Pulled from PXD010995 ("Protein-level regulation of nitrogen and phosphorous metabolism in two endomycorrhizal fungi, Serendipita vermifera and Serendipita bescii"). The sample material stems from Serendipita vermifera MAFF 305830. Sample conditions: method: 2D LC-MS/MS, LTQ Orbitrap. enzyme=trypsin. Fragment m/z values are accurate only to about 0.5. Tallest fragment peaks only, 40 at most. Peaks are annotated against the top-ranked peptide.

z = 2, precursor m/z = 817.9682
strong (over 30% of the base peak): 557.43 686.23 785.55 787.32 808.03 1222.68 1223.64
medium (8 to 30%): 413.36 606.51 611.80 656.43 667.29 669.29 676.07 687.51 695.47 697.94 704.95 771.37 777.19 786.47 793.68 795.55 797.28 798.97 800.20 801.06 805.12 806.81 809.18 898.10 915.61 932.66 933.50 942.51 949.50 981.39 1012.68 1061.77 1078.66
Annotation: 413.36 b4, 557.43 y5, 611.80 y11 2+, 669.29 y6-NH3, 676.07 y12 2+, 686.23 y6, 785.55 y7, 786.47 y7 isotope, 949.50 b9, 1012.68 y9, 1078.66 b10, 1222.68 y11, 1223.64 y11 isotope
Assignment: INGQPLNLVEPATLR (prob. 0.99)
Modifications: none | Chemical formula: C72H123N21O22 | Calculated mass: 1633.9152 Da | Precursor mass error: +4.1 ppm | Matched intensity: 52% | Backbone bonds with an ion: 6 of 14 | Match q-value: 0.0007 | Protein match: Ribosomal protein S9 (M408DRAFT_333404, A0A0C2W510) | Organism: Serendipita vermifera | Observed mass: 1633.922 Da | Order not shown by the fragments: I1-G3, P5-L6, N7-L8, P11-R15